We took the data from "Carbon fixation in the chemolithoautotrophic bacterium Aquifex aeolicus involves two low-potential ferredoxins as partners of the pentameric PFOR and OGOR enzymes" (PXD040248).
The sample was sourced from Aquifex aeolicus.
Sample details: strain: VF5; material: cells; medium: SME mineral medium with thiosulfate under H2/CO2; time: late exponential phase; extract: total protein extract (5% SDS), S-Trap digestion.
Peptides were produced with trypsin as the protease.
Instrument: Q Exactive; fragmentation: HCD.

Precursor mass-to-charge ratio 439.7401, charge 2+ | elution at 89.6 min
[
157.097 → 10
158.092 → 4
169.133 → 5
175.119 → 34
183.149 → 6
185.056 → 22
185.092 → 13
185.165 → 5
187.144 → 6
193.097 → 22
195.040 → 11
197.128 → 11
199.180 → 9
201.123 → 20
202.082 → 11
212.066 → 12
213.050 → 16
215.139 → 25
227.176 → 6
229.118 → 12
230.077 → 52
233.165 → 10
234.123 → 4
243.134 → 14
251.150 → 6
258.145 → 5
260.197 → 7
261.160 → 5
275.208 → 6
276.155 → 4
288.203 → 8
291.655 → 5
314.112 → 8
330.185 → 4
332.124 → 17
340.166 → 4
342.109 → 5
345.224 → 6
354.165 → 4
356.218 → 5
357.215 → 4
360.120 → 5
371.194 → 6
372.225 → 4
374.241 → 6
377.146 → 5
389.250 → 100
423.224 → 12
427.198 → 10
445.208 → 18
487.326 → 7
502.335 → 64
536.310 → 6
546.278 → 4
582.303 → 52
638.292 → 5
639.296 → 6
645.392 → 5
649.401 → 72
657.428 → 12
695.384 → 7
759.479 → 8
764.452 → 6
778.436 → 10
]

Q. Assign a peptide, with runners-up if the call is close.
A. DNFITLR - 0.98

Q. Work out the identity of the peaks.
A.
  175.119 y1
  288.203 y2
  389.250 y3
  502.335 y4
  649.401 y5
  230.077 b2
  377.146 b3
  158.092 y1-NH3
  372.225 y3-NH3
  212.066 b2-H2O
  213.050 b2-NH3
  360.120 b3-NH3
  202.082 a2
  187.144 int(IT-CO)
  197.128 int(IT-H2O)
  215.139 int(IT)
  233.165 int(FI-CO)
  261.160 int(FI)

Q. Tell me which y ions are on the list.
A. y1, y2, y3, y4 and y5.

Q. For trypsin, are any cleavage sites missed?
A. Zero.